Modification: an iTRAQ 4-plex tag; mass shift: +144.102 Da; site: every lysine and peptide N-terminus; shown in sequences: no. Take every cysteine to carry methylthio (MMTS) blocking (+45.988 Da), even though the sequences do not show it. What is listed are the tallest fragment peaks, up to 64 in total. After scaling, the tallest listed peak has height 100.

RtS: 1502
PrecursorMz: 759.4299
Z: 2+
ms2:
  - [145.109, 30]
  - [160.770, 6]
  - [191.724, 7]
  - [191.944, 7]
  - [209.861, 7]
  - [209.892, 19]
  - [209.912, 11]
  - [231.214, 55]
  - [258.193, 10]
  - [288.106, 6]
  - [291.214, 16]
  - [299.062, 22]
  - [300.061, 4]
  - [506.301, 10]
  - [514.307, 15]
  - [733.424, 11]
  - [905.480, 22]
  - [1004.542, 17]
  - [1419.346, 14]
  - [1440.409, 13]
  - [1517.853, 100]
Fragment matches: y1 291.214, y3 506.301, y5 733.424, y7 905.480, y8 1004.542, b1 258.193, b3 514.307, cleaved tag 145.109
Sequence: LQQVGDNLSQK
Certainty: secure
Formula: C59[13C]6H112N18[15N]2O21 | Monoisotopic mass: 1516.8453 Da | Explained intensity: 32% | Bonds covered: 6 of 10

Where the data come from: The study covers Triticum aestivum and Triticum turgidum subsp. durum. The sample: material: wholemeal flour (grain); extract: total extractable protein (50% 1-propanol, Tris-HCl, DTT), tryptic peptides; itraq mix: control cultivar (114, 116) and ATI-silenced line (115, 117). Digestion was done with trypsin. What were the spectra measured on? Q Exactive HF.